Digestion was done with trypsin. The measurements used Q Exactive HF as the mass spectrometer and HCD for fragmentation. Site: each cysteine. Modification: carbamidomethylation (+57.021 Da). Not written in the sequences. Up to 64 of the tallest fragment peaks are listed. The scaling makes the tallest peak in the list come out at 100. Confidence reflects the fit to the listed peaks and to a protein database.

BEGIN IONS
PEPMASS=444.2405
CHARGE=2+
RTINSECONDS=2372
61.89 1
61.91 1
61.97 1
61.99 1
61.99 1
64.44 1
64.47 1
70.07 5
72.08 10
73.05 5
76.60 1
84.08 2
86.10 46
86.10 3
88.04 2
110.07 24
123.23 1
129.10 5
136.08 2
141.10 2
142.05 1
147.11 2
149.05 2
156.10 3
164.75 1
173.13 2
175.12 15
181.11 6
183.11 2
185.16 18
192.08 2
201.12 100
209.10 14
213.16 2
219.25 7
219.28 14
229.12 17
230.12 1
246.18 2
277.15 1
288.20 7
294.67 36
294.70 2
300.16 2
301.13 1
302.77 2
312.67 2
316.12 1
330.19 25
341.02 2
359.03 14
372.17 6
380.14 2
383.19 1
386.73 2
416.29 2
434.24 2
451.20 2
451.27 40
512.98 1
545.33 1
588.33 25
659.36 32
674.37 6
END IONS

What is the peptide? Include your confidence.
DIAHYIR
ID confidence: almost certain, 99%
Lower-ranked matches: none in contention

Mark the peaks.
a(2)	201.12
Imm-L/I	86.10
y(3)	451.27
y(4)^2	294.67
y(5)	659.36
y(5)^2	330.19
y(4)	588.33
Imm-H	110.07
b(2)	229.12
y(1)	175.12
int. AH	209.10
y(2)	288.20
int. AHY	372.17
int. AH-CO	181.11
Imm-Y	136.08
a(1)	88.04
y(6)^2	386.73
y(3)-NH3	434.24
b(3)	300.16
int. HY	301.13
int. YI	277.15

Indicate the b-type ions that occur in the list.
b2 and b3.